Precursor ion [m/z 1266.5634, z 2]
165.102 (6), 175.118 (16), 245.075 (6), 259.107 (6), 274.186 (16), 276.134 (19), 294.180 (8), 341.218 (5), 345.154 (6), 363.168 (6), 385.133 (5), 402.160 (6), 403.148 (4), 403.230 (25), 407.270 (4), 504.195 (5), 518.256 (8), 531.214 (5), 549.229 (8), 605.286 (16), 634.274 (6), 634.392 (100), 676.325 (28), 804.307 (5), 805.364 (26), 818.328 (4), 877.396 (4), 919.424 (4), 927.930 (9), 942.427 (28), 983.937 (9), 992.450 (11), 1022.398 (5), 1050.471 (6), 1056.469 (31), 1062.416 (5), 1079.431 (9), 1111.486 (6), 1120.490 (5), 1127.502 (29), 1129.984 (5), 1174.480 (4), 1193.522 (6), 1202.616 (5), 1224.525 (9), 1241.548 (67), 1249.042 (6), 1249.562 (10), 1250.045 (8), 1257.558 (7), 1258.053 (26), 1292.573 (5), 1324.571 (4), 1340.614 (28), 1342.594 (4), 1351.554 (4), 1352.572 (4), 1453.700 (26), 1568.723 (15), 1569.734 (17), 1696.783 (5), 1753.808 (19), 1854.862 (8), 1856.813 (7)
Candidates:
1. FQSADETGQDLVNANHEASDEVR, 0.99
Modified residues: none; Chemical formula: C103H158N32O43; Calculated monoisotopic mass: 2531.1161 Da; Precursor mass error: -1.5 ppm; Cleavages seen: 20 of 22; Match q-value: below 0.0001; Observed mass: 2531.112 Da
Matched peaks: y1 (175.118) | y2 (274.186) | y3 (403.230) | y4 (518.256) | y5 (605.286) | y6 (676.325) | y7 (805.364) | y8 (942.427) | y9 (1056.469) | y10 (1127.502) | y11 (1241.548) | y12 (1340.614) | y13 (1453.700) | y14 (1568.723) | y15 (1696.783) | y16 (1753.808) | y17 (1854.862) | y17(2+) (927.930) | y18(2+) (992.450) | b2 (276.134) | b3 (363.168) | b5 (549.229) | b10 (1079.431) | b17 (1856.813) | b21(2+) (1129.984) | y11-NH3 (1224.525) | y17-NH3(2+) (919.424) | y18-NH3(2+) (983.937) | y21-NH3(2+) (1120.490) | b2-NH3 (259.107) | b3-H2O (345.154) | b5-H2O (531.214) | b8-H2O (818.328) | precursor-H2O(2+) (1257.558) | precursor-NH3(2+) (1258.053) | int DE (245.075) | int QSAD (402.160) | int SADE (403.148) | y14 iso1 (1569.734)

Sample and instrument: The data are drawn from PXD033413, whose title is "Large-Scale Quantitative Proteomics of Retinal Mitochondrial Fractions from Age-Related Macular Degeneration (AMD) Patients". The sample is from Homo sapiens. The sample: material: retinal pigment epithelium, organelle-enriched fraction; clinical group: early AMD (Minnesota Grading System stage 2). Cleavage enzyme: trypsin. MS instrument: Orbitrap Fusion Lumos.